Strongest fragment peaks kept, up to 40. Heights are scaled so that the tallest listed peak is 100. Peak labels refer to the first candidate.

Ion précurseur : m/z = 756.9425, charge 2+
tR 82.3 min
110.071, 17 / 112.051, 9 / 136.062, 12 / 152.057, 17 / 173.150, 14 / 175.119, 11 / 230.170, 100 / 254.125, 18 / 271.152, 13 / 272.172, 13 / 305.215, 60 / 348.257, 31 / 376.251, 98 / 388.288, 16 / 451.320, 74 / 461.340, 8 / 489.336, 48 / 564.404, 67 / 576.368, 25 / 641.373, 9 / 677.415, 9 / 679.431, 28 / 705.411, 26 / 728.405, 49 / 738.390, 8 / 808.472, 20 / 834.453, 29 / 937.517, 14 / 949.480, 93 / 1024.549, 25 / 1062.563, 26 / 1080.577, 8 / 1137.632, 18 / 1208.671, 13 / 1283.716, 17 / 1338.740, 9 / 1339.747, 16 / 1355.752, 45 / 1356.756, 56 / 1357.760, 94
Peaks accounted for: 451.32 y1 +K(+304.21), 564.40 y2 +L, 679.43 y3 +D, 808.47 y4 +E, 937.52 y5 +E, 1024.55 y6 +S, 1137.63 y7 +L, 376.25 b1 +(+304.21)-A, 489.34 b2 +L, 576.37 b3 +S, 705.41 b4 +E, 834.45 b5 +E, 949.48 b6 +D, 1062.56 b7 +L, 348.26 a1, 461.34 a2, 677.42 a4, 305.22 tag ion
Peptide call: (+304.21)-ALSEEDLK(+304.21)
Confidence in the match: very strong
Modified residues: a TMTpro tag on the N-terminus and a TMTpro tag on K8
Precursor mass error: +0.8 ppm
Share of listed intensity explained: 55%
Residues the ladder does not order: none

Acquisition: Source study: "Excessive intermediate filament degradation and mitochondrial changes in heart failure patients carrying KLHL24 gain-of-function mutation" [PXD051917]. The analysed material came from Homo sapiens. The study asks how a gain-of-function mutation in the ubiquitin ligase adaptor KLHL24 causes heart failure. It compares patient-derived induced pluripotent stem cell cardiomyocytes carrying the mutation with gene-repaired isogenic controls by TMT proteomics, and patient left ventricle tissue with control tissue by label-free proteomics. Digest: trypsin. Spectra were acquired by HCD fragmentation; the instrument was Orbitrap Exploris 480.